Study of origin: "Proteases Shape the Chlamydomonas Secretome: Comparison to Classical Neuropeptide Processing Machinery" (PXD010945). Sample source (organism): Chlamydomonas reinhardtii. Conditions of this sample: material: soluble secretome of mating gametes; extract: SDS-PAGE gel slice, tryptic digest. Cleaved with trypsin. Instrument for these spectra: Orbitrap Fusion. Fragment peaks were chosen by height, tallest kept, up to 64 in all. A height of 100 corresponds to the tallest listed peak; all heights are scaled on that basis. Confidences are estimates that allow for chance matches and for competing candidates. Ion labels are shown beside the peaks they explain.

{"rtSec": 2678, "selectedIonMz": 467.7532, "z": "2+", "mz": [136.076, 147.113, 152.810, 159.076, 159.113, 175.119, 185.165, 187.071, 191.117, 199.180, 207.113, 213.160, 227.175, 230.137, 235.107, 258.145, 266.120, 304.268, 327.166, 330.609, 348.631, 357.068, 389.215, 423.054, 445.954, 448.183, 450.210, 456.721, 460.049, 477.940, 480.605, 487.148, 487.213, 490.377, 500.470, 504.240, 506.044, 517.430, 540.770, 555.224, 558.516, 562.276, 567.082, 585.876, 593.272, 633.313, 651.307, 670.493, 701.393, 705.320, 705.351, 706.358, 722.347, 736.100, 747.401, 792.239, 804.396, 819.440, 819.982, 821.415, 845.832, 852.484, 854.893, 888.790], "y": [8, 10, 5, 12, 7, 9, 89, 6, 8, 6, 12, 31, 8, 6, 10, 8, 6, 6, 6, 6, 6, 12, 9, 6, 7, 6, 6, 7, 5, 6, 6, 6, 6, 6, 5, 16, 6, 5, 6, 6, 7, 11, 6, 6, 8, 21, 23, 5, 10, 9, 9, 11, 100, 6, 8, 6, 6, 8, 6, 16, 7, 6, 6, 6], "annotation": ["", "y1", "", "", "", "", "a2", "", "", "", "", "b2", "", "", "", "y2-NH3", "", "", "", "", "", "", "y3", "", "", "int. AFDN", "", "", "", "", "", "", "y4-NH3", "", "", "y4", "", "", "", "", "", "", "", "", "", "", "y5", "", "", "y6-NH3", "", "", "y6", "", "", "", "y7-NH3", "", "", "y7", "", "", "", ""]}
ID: LVAFDNQK
Estimated confidence: firm, 99%
Modified residues: none
Molecular formula: C42H67N11O13
Monoisotopic mass: 933.4920 Da
Precursor error: -0.1 ppm
Intensity explained: 47%
Bonds covered: 6 of 7
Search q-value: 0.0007
Neutral mass: 933.492 Da